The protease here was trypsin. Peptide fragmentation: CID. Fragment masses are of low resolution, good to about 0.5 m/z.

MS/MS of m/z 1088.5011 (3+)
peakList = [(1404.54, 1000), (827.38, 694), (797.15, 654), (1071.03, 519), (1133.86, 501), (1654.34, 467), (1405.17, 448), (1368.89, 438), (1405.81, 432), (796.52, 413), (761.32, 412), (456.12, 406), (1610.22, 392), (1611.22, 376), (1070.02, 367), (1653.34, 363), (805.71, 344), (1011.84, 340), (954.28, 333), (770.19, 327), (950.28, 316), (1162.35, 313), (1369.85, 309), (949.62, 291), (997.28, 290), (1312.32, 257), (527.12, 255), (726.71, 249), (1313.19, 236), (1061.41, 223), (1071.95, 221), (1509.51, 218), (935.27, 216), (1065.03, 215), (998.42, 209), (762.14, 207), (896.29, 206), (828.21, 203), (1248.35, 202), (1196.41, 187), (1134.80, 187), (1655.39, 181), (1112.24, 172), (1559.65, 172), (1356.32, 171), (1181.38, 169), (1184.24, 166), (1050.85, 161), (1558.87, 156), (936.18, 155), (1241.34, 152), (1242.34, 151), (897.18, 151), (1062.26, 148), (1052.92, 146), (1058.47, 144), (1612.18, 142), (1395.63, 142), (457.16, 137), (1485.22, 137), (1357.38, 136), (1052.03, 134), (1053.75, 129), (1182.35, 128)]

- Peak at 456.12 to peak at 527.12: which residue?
  With a residue mass of 71.04, alanine (A) matches the gap of 71.00.

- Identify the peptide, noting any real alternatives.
  1. (+42.01)-ASTDPEHREEEESAPAEDEDTGAQIAPIVK: 0.99

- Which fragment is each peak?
  b26²⁺	1404.54
y16²⁺	827.38
b20²⁺	1133.86
b25²⁺	1368.89
y4	456.12
b14	1610.22
b14 M+1	1611.22
y16	1653.34
b14²⁺	805.71
b18²⁺	1011.84
b17²⁺	954.28
b13²⁺	770.19
y26³⁺	949.62
y10	997.28
b24²⁺	1312.32
y5	527.12
b12²⁺	726.71
b28²⁺	1509.51
b9	1065.03
y10 M+1	998.42
y9	896.29
b23²⁺	1248.35
y11	1112.24
y13	1356.32
b21²⁺	1184.24
y29³⁺	1050.85
b29²⁺	1558.87
y12	1241.34
y9 M+1	897.18
y4 M+1	457.16
y13 M+1	1357.38

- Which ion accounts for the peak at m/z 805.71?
  m/z 805.71 is assigned as b14²⁺, that is, the first 14 residues (ASTDPEHREEEESA), charge 2+.